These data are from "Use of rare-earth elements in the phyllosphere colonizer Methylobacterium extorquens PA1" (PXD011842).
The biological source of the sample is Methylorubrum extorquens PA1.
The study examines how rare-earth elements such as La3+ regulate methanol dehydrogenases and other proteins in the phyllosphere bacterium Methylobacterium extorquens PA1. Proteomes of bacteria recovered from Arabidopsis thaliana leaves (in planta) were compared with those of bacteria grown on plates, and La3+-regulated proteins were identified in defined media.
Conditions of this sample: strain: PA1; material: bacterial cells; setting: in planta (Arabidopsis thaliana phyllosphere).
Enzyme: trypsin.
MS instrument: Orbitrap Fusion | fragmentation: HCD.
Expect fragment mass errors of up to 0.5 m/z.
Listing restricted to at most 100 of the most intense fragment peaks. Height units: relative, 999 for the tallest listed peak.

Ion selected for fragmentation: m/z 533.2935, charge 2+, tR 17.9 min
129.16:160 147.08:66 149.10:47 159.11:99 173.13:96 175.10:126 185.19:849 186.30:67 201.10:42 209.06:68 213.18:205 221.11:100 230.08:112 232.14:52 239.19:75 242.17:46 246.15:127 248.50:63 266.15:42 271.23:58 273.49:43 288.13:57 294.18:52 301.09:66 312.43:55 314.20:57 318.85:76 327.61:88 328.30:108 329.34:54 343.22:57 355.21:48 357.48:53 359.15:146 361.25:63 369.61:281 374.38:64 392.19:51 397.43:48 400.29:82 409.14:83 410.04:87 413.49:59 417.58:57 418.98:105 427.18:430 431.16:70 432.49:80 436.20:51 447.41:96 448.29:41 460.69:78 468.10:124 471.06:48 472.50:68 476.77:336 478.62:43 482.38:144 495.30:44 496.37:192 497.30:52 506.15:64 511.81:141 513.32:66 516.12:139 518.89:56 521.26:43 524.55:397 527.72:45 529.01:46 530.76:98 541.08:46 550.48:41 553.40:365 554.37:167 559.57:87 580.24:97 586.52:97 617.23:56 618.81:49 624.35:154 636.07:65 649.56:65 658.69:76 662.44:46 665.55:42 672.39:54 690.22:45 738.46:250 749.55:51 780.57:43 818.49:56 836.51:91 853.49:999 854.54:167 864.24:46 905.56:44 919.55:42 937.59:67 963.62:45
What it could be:
1. LVDNAGHLAR (0.99)
Monoisotopic mass: 1064.5727 Da | Error: -0.2 ppm | Share of listed intensity explained: 48% | Backbone bonds with an ion: 9 of 9
Labelled peaks: y1 175.10, a2 185.19, b2 213.18, y2 246.15, b3 328.30, y3 359.15, y8^2 427.18, y9^2 476.77, b5-H2O 495.30, y4 496.37, y4 isotope 497.30, b5 513.32, precursor-H2O^2 524.55, y5 553.40, y5 isotope 554.37, y6 624.35, y7 738.46, y8 853.49, y8 isotope 854.54